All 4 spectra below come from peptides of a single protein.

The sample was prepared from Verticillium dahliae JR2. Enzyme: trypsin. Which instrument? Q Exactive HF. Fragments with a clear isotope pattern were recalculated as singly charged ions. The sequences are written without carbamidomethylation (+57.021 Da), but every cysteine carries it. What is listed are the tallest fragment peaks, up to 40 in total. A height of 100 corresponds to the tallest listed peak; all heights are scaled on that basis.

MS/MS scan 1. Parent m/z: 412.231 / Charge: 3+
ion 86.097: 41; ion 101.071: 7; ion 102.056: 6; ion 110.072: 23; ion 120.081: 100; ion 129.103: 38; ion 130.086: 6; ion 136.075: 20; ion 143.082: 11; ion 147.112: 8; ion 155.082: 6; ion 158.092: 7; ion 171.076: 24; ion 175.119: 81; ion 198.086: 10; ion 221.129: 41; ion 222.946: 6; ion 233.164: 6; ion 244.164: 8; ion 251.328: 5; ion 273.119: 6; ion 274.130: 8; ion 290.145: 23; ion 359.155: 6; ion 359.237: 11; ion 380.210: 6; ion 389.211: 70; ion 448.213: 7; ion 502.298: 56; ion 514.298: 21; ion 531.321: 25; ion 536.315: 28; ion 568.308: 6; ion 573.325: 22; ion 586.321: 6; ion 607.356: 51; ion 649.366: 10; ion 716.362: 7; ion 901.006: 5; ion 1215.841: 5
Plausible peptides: {"VKTEQFLVDR": "high"}
Ion assignments:
| m/z | ion |
|---|---|
| 175.119 | y_1 |
| 290.145 | y_2 |
| 389.211 | y_3 |
| 502.298 | y_4 |
| 649.366 | y_5 |
| 568.308 | y_9++ |
| 586.321 | b_5 |
| 158.092 | y_1-NH3 |
| 273.119 | y_2-NH3 |
| 380.210 | y_6-H2O++ |
| 716.362 | b_6-NH3 |
| 359.155 | int TEQ |
| 86.097 | imm. L/I |
| 101.071 | imm. Q |
| 102.056 | imm. E |
| 120.081 | imm. F |

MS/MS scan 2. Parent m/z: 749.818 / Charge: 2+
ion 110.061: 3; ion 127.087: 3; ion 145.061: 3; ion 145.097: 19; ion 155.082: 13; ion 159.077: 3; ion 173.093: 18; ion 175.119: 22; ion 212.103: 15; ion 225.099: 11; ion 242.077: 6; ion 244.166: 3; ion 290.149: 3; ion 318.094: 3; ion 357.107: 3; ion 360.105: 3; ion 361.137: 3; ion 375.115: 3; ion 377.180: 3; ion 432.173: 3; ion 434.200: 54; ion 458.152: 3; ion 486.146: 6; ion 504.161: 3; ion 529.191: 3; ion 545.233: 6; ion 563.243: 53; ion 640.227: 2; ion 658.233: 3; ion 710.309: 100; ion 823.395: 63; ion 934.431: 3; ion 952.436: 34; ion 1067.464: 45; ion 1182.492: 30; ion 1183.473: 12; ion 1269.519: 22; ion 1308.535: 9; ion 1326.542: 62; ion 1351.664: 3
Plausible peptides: {"ATGSDDELFEGSDR": "high"}
Ion assignments:
| m/z | ion |
|---|---|
| 175.119 | y_1 |
| 290.149 | y_2 |
| 377.180 | y_3 |
| 434.200 | y_4 |
| 563.243 | y_5 |
| 710.309 | y_6 |
| 823.395 | y_7 |
| 952.436 | y_8 |
| 1067.464 | y_9 |
| 1182.492 | y_10 |
| 1269.519 | y_11 |
| 1326.542 | y_12 |
| 173.093 | b_2 |
| 432.173 | b_5 |
| 545.233 | y_5-H2O |
| 934.431 | y_8-H2O |
| 1308.535 | y_12-H2O |
| 155.082 | b_2-H2O |
| 212.103 | b_3-H2O |
| 529.191 | b_6-H2O |
| 658.233 | b_7-H2O |
| 145.097 | a_2 |
| 145.061 | int GS |
| 159.077 | int TG |
| 318.094 | int SDD |
| 360.105 | int DDE |
| 361.137 | int TGSD |
| 375.115 | int GSDD |

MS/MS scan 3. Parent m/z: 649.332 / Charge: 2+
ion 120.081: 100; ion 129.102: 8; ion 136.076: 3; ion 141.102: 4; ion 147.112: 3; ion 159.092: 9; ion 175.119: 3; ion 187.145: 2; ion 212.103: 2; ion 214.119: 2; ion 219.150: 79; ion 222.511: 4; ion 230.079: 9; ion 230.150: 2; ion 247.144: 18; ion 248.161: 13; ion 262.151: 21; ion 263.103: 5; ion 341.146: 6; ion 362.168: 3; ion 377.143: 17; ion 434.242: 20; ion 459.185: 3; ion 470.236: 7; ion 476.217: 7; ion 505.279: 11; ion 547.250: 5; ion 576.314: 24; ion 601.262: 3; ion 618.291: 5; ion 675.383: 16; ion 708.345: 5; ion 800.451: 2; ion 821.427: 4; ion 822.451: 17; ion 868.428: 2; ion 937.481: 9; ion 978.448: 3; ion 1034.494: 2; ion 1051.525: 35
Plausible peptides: {"FVNDFVAAWTK": "high"}
Ion assignments:
| m/z | ion |
|---|---|
| 147.112 | y_1 |
| 248.161 | y_2 |
| 434.242 | y_3 |
| 505.279 | y_4 |
| 576.314 | y_5 |
| 675.383 | y_6 |
| 822.451 | y_7 |
| 937.481 | y_8 |
| 1051.525 | y_9 |
| 247.144 | b_2 |
| 476.217 | b_4 |
| 129.102 | y_1-H2O |
| 230.150 | y_2-H2O |
| 1034.494 | y_9-NH3 |
| 459.185 | b_4-NH3 |
| 219.150 | a_2 |
| 214.119 | int VN |
| 230.079 | int ND |
| 263.103 | int DF |
| 120.081 | imm. F |
| 159.092 | imm. W |

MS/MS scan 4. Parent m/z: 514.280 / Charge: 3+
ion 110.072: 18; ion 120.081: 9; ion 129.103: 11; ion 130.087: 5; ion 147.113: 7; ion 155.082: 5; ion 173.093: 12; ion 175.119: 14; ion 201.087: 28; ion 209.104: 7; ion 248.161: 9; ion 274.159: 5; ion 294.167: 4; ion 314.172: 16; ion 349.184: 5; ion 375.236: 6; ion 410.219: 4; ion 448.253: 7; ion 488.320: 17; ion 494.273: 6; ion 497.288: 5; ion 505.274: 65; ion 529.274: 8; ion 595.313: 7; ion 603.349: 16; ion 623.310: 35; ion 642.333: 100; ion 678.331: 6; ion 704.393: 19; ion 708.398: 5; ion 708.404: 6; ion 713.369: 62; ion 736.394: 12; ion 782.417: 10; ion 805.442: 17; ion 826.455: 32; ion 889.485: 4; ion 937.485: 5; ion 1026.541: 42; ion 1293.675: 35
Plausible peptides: {"HRPTMLTTDLSLR": "high"}
Ion assignments:
| m/z | ion |
|---|---|
| 175.119 | y_1 |
| 375.236 | y_3 |
| 488.320 | y_4 |
| 603.349 | y_5 |
| 704.393 | y_6 |
| 805.442 | y_7 |
| 294.167 | b_2 |
| 623.310 | b_5 |
| 736.394 | b_6 |
| 410.219 | b_7-H2O++ |
| 595.313 | a_5 |
| 708.398 | a_6 |
| 110.072 | imm. H |

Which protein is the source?
Catalase-peroxidase (katG, A0A2J8CR15).

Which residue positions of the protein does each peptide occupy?
HRPTMLTTDLSLR (384-396), VKTEQFLVDR (614-623), ATGSDDELFEGSDR (680-693), FVNDFVAAWTK (731-741).

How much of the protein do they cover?
They cover 6% of the protein, 48 of its 762 residues.